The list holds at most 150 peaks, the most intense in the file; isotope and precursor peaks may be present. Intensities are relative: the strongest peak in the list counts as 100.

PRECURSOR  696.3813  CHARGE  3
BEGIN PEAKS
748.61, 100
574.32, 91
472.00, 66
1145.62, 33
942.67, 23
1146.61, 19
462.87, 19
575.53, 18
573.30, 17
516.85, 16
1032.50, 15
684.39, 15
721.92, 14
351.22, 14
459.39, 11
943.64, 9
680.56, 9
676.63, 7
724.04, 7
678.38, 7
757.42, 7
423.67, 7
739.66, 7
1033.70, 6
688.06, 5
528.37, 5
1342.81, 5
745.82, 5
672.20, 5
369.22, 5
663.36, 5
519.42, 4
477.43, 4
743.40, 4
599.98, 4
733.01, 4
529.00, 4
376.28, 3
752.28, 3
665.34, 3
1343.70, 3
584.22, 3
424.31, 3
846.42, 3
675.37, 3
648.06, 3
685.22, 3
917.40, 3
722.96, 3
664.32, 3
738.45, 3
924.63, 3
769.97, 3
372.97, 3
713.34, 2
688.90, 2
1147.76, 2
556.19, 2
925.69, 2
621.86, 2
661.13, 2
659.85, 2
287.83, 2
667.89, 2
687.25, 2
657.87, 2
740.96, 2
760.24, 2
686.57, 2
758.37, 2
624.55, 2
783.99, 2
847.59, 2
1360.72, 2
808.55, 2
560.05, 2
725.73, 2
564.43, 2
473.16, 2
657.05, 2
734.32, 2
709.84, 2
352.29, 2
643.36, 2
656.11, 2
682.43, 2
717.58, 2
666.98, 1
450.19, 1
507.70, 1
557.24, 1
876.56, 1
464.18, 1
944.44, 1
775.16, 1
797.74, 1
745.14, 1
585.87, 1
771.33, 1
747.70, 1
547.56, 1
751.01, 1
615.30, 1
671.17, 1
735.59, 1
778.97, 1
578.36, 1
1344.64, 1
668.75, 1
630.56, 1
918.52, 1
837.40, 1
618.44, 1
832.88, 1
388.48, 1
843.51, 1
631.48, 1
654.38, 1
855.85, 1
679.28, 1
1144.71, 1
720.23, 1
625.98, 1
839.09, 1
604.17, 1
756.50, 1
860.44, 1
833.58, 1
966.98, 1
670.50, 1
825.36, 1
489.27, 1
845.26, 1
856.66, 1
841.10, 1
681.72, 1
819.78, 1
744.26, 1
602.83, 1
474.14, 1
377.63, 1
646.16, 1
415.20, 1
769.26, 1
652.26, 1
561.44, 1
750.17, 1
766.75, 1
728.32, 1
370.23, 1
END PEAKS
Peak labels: 376.28 [y(1)+], 459.39 [b(7)++ or y(2)-H2O+], 472.00 [y(6)++], 477.43 [y(2)+], 516.85 [b(8)++], 528.37 [y(7)++], 573.30 [b(9)++], 574.32 [y(3)+], 748.61 [b(12)-H2O++], 846.42 [b(6)+], 847.59 [b(6)+ M+1], 917.40 [b(7)+], 918.52 [b(7)+ M+1], 924.63 [y(6)-H2O+], 942.67 [y(6)+], 943.64 [y(6)+ M+1], 1032.50 [b(8)+], 1145.62 [b(9)+], 1146.61 [b(9)+ M+1]
Leading candidate: (tmt)-SAEEEAADLPTK(ac)PTK(tmt)
Conf.: 99%
Monoisotopic mass: 2086.1200 Da
Precursor mass error: +1.0 ppm
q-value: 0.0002
Source protein: PEST proteolytic signal-containing nuclear protein (PCNP, Q8WW12)
Organism: Homo sapiens
Observed mass: 2086.122 Da

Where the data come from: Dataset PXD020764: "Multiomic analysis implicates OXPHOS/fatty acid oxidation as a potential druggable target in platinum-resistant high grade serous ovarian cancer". The biological source of the sample is Homo sapiens. Conditions of this sample: material: cells; health: high grade serous ovarian cancer; extract: acetyl-lysine peptide enrichment (acetylome); multiplexed conditions: cell line pairs (platinum-sensitive and resistant), carboplatin 8 h, 24 h or vehicle, plus bridge channel. Proteolysis was carried out with trypsin. Instrument: Orbitrap Fusion; fragmentation: CID. Fragment tolerance: 0.5 m/z.